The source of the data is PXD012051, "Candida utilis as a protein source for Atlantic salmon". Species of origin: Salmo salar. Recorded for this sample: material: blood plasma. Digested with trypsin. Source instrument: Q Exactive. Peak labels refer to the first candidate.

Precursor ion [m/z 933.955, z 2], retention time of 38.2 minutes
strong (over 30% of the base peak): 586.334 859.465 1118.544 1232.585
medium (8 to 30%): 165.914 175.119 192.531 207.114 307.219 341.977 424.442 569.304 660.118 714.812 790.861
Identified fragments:
175.119 → y1
569.304 → y5-NH3
586.334 → y5
790.861 → y15-NH3^2+
859.465 → y8
1118.544 → y11
1232.585 → y12
Proposed peptide: VGINNHNSGDSSVPSNLR
P(correct): 0.90
Other candidates: none in contention
Calculated monoisotopic mass: 1865.8980 Da
Intensity explained: 76%
Bond coverage: 5 of 17
Measured neutral mass: 1865.895 Da